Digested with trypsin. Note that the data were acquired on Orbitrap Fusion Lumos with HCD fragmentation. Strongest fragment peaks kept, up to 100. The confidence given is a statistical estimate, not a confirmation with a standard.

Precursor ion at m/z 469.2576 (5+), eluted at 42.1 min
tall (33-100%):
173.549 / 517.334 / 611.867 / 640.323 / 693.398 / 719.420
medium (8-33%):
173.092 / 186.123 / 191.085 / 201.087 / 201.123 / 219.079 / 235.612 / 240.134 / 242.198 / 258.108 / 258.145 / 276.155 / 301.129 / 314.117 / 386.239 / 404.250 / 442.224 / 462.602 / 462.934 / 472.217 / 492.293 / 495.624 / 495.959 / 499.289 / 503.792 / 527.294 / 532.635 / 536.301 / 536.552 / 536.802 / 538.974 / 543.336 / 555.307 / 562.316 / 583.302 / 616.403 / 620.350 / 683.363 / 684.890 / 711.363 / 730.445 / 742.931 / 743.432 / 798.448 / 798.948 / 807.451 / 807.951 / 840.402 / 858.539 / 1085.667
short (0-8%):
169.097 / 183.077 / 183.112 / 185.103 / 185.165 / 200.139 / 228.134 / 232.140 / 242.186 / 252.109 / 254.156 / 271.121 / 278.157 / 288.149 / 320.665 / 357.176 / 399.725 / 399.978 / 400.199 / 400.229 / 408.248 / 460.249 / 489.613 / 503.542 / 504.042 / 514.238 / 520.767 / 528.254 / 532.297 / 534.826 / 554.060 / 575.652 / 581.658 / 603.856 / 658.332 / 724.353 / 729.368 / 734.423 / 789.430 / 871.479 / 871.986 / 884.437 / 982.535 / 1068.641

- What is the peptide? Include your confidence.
  EAMRIGAEVYHNLKNVIKEK 0.99

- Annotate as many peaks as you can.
  a2	173.092
b2-H2O	183.077
NL-CO internal	200.139
b2	201.087
NL internal	228.134
b4-H2O(2+)	235.612
LK internal	242.186
HN internal	252.109
GAE internal	258.108
y2-H2O	258.145
y2	276.155
MR internal	288.149
YH internal	301.129
b3-H2O	314.117
b6-H2O(2+)	320.665
GAEV internal	357.176
y3-H2O	386.239
VYH internal	400.199
y3	404.250
y10(3+)	408.248
y11(3+)	462.602
y11(3+) iso1	462.934
y12(3+)	495.624
y12(3+) iso1	495.959
VYHN internal	514.238
y4	517.334
YHNL internal	528.254
y9-NH3(2+)	534.826
y9(2+)	543.336
y14(3+)	562.316
b5-H2O	583.302
y10(2+)	611.867
y5	616.403
b6-H2O	640.323
b6	658.332
y11-NH3(2+)	684.890
y11(2+)	693.398
b7-H2O	711.363
b7	729.368
y6	730.445
y12-NH3(2+)	734.423
y12(2+)	742.931
y12(2+) iso1	743.432
y13-H2O(2+)	798.448
y13-NH3(2+)	798.948
y13(2+)	807.451
y13(2+) iso1	807.951
b8-H2O	840.402
y7	858.539
y15(2+)	871.479
y15(2+) iso1	871.986
y9-NH3	1068.641
y9	1085.667

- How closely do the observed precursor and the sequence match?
  By calculation the m/z is 469.2588, which means an error of -2.6 ppm.

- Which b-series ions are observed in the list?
  b2, b6 and b7.

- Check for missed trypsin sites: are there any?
  The missed-cleavage count is 3, with no cut after R4, K14 and K18.